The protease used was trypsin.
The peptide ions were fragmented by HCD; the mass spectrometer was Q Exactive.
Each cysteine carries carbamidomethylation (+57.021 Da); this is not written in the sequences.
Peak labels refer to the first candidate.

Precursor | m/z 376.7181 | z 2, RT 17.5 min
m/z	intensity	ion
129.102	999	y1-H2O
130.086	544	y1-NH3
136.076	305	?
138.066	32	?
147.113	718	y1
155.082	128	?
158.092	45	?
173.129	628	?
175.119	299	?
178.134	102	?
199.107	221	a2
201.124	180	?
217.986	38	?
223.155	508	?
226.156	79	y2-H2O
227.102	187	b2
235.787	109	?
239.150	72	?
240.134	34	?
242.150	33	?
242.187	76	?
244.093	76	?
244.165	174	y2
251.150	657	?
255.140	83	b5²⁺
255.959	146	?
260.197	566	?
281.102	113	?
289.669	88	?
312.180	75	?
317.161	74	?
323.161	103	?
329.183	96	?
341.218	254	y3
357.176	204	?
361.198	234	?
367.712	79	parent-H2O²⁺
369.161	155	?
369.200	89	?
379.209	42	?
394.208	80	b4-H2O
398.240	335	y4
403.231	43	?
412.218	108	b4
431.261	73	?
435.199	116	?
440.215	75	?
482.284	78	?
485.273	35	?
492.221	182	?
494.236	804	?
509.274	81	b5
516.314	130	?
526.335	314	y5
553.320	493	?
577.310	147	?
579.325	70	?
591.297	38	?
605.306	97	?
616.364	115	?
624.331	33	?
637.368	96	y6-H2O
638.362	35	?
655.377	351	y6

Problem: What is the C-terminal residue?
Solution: K, lysine.

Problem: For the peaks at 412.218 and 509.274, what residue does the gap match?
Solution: The residue mass of proline (P) is 97.053, which matches the gap of 97.056.

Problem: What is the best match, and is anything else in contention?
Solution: PEKGPPK (firm, 99%)

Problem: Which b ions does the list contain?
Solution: b2, b4 and b5.

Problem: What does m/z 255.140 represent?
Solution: The peak at m/z 255.140 is assigned to b5²⁺, which represents the first 5 residues (PEKGP), charge 2+.

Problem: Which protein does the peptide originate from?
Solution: Filensin (BFSP1, Q12934), residues 609 to 615.

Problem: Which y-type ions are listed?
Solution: y1, y2, y3, y4, y5 and y6.